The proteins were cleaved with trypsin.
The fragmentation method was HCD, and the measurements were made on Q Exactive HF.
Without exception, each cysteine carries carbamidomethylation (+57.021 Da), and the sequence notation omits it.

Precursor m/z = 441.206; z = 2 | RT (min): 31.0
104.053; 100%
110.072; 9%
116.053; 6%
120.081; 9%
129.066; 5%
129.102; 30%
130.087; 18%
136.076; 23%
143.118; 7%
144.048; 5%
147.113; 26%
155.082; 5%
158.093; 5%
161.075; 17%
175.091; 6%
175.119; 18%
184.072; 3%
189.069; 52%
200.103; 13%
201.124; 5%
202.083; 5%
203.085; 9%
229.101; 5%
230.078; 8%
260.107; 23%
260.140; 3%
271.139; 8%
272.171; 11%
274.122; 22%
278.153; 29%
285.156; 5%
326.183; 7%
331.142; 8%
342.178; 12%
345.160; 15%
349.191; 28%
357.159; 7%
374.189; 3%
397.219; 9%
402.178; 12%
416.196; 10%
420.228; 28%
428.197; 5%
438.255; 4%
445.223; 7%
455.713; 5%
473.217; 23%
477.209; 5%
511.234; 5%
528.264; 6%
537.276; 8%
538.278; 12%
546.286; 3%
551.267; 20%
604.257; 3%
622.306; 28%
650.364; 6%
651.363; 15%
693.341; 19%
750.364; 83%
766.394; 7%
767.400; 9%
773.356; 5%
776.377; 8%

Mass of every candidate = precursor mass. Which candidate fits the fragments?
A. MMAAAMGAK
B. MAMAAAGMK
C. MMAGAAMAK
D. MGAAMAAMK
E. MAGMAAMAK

D - MGAAMAAMK.

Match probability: 0.99
Fragment matches:
104.05 → imm. M
129.07 → int GA
129.10 → y1-H2O+
130.09 → y1-NH3+
147.11 → y1+
161.08 → a2+
175.09 → int AM-CO
189.07 → b2+
200.10 → int GAA
203.09 → int AM
260.11 → b3+
274.12 → int AAM
278.15 → y2+
331.14 → b4+
345.16 → int AAMA
349.19 → y3+
420.23 → y4+
551.27 → y5+
604.26 → b7+
622.31 → y6+
693.34 → y7+
750.36 → y8+